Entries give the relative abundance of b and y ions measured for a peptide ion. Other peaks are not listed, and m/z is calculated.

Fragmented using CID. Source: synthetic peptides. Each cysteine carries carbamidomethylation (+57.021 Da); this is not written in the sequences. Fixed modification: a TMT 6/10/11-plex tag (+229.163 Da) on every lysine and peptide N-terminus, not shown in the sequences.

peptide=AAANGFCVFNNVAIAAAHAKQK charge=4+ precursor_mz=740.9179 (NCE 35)
287.869 3 y3(3+)
301.207 5 b1
372.244 11 b2
376.276 27 y1
443.282 11 b3
466.818 16 y4(2+)
489.645 24 y10(3+)
504.334 11 y2
522.668 5 y11(3+)
535.348 32 y5(2+)
560.682 11 y12(3+)
570.866 30 y6(2+)
598.697 3 y13(3+)
606.385 57 y7(2+)
614.346 41 b5
641.903 84 y8(2+)
647.719 46 y14(3+)
680.742 16 y15(3+)
761.414 41 b6
783.498 59 y11(2+)
802.116 8 y18(3+)
819.779 3 b20(3+)
840.520 59 y12(2+)
861.592 11 y3
863.809 11 y20(3+)
887.488 8 y21(3+)
897.541 43 y13(2+)
921.445 38 b7
932.629 8 y4
971.075 100 y14(2+)
1015.017 5 b18(2+)
1020.513 81 b8
1050.536 11 b19(2+)
1069.688 5 y5
1140.725 3 y6
1167.582 16 b9
1281.625 5 b10
1282.800 3 y8
1395.884 3 y9
1494.736 3 b12

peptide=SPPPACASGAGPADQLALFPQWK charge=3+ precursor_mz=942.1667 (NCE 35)
317.202 16 b1
345.710 1 y3(2+)
376.276 16 y1
394.237 3 y4(2+)
414.255 2 b2
467.771 1 y5(2+)
511.308 1 b3
524.313 3 y6(2+)
559.832 2 y7(2+)
562.355 6 y2
616.374 4 y8(2+)
679.398 7 b5
680.403 3 y9(2+)
737.916 4 y10(2+)
787.466 100 y4
821.961 9 y12(2+)
839.428 10 b6
850.472 6 y13(2+)
885.991 7 y14(2+)
910.465 38 b7
914.501 24 y15(2+)
934.535 30 y5
958.017 3 y16(2+)
993.536 4 y17(2+)
997.497 7 b8
1047.619 14 y6
1054.519 4 b9
1073.551 3 y18(2+)
1109.070 2 y19(2+)
1118.656 11 y7
1125.556 14 b10
1157.596 4 y20(2+)
1182.578 8 b11
1206.123 2 y21(2+)
1231.740 5 y8
1279.630 1 b12
1350.667 2 b13
1359.799 2 y9
1465.694 2 b14
1474.826 2 y10
1593.753 2 b15
1890.958 2 b18

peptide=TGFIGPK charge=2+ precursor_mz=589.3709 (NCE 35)
331.218 16 b1
376.276 23 y1
388.239 13 b2
473.328 43 y2
530.350 100 y3
535.308 65 b3
643.434 41 y4
648.392 56 b4
705.413 35 b5
790.502 12 y5
802.466 2 b6
847.524 34 y6

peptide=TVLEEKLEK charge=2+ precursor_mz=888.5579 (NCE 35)
331.218 19 b1
376.276 100 y1
430.286 22 b2
488.334 22 y4(2+)
505.318 52 y2
543.370 34 b3
552.855 22 y5(2+)
579.860 11 b6(2+)
617.376 10 y6(2+)
618.402 97 y3
636.402 17 b7(2+)
672.413 42 b4
673.918 22 y7(2+)
700.924 41 b8(2+)
723.453 22 y8(2+)
801.456 66 b5
975.660 51 y4
1104.703 46 y5
1158.714 36 b6
1233.745 51 y6
1271.797 34 b7
1346.830 50 y7
1400.840 86 b8
1445.898 32 y8

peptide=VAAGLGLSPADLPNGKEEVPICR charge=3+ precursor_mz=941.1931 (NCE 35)
329.239 7 b1
400.276 7 b2
448.234 3 y3
451.724 1 y7(2+)
471.313 9 b3
528.334 15 b4
545.286 14 y4
630.353 1 y8(2+)
641.418 13 b5
644.355 14 y5
658.863 4 y9(2+)
698.440 11 b6
715.885 2 y10(2+)
764.411 19 y11(2+)
773.397 6 y6
811.524 14 b7
820.953 100 y12(2+)
878.467 12 y13(2+)
898.556 22 b8
902.440 8 y7
913.985 16 y14(2+)
960.570 3 b16(2+)
962.512 12 y15(2+)
1006.028 11 y16(2+)
1025.091 9 b17(2+)
1066.646 2 b10
1089.612 18 b18(2+)
1091.080 18 y18(2+)
1139.146 17 b19(2+)
1147.622 5 y19(2+)
1176.133 8 y20(2+)
1181.673 40 b11
1187.673 1 b20(2+)
1211.652 10 y21(2+)
1244.215 1 b21(2+)
1247.170 21 y22(2+)
1259.698 2 y8
1294.757 7 b12
1316.719 4 y9
1324.230 13 b22(2+)
1505.853 4 b14
1527.815 10 y11

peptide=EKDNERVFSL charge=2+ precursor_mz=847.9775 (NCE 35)
359.213 4 b1
537.795 5 b5(2+)
615.846 20 b6(2+)
621.372 29 y5
665.380 7 b7(2+)
668.875 34 y9(2+)
716.471 32 b2
738.914 29 b8(2+)
750.414 6 y6
782.430 29 b9(2+)
831.498 100 b3
864.457 78 y7
945.541 7 b4
979.484 6 y8
1074.583 21 b5
1336.742 7 y9

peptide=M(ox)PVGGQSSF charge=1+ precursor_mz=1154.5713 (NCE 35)
377.206 12 b1
573.327 11 b3
582.252 2 y6
630.348 6 b4
687.370 5 b5
778.373 100 y8
815.428 19 b6
902.460 17 b7
989.492 25 b8

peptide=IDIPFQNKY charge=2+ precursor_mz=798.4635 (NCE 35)
343.254 10 b1
458.281 100 b2
513.284 1 y6(2+)
539.339 5 y2
571.365 37 b3
653.382 8 y3
668.418 2 b4
707.927 31 b8(2+)
781.441 6 y4
815.486 3 b5
928.509 5 y5
943.545 4 b6
1025.562 97 y6
1057.588 3 b7
1138.646 44 y7
1253.673 17 y8